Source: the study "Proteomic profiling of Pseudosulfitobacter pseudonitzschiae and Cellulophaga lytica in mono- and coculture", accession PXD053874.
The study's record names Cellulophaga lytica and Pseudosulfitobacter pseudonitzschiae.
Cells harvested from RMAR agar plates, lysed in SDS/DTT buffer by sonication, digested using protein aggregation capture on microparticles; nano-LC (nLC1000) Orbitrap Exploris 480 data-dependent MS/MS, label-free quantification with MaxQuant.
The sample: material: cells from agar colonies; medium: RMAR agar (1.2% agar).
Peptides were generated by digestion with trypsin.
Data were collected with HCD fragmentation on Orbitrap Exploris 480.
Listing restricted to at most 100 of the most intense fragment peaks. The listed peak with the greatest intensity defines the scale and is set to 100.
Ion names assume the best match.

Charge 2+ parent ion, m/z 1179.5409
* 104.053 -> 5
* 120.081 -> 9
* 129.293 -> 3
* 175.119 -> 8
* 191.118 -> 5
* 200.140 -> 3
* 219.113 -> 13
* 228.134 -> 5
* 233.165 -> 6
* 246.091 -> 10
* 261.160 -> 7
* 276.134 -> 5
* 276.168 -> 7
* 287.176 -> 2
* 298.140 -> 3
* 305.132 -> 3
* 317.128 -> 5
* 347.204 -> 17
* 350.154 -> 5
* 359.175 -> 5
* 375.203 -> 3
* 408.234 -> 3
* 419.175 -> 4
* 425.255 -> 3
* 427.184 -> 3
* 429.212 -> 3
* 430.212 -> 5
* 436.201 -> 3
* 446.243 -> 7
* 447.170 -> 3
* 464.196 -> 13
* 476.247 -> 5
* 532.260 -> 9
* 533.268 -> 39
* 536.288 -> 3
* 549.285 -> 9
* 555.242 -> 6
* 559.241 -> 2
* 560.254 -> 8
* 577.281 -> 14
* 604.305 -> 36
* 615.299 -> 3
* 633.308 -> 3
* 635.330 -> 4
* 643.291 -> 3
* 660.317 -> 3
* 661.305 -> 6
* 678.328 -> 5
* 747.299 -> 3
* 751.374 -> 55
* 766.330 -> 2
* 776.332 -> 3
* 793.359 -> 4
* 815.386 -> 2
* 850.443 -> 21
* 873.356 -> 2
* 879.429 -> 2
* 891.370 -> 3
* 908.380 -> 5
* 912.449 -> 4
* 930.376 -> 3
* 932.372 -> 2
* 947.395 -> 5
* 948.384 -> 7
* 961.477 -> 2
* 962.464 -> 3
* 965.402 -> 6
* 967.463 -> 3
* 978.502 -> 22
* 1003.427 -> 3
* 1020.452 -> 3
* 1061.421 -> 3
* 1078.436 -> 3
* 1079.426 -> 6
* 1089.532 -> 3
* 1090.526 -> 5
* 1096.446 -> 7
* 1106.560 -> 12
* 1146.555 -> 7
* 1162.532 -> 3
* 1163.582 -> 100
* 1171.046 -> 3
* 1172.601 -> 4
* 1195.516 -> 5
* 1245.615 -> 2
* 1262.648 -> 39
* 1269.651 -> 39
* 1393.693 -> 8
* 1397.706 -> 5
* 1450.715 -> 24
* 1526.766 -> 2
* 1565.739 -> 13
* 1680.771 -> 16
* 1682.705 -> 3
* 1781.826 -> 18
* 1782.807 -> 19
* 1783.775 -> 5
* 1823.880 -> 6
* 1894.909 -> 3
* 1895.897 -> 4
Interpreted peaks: 175.119 is y1, 276.168 is y2, 347.204 is y3, 476.247 is y4, 533.268 is y5, 604.305 is y6, 751.374 is y7, 850.443 is y8, 978.502 is y9, 1106.560 is y10, 1163.582 is y11, 1262.648 is y12, 1393.693 is y13, 1450.715 is y14, 1565.739 is y15, 1680.771 is y16, 1781.826 is y17, 1894.909 is y18, 219.113 is b2, 350.154 is b3, 464.196 is b4, 577.281 is b5, 678.328 is b6, 793.359 is b7, 908.380 is b8, 965.402 is b9, 1096.446 is b10, 1195.516 is b11, 961.477 is y9-NH3, 1089.532 is y10-NH3, 1146.555 is y11-NH3, 1245.615 is y12-NH3, 447.170 is b4-NH3, 560.254 is b5-NH3, 660.317 is b6-H2O, 661.305 is b6-NH3, 776.332 is b7-NH3, 947.395 is b9-H2O, 948.384 is b9-NH3, 1078.436 is b10-H2O, 1079.426 is b10-NH3, 191.118 is a2, 436.201 is a4, 549.285 is a5, 200.140 is int(NL-CO), 228.134 is int(NL), 246.091 is int(MN), 276.134 is int(FAG), 317.128 is int(AMN), 359.175 is int(MNL), 375.203 is int(QVF), 430.212 is int(AMNL), 446.243 is int(QVFA), 104.053 is immonium M, 120.081 is immonium F, 1895.897 is y18 iso1
Interpretation: FAMNLTDDGMVGQQVFAGEATR, 90%
Modified residues: none
Theoretical neutral mass: 2357.0780 Da
Mass error: -4.6 ppm
Share of listed intensity explained: 76%
Neutral mass: 2357.067 Da
Probably mixed in: FIFQPAEEGAPPGEEGGAALMIK [z=2] - 261.160 is b2, 536.288 is b4, 962.464 is b8, 1090.526 is b10, 1172.601 is y12, 1269.651 is y13, 1397.706 is y15, 1823.880 is y19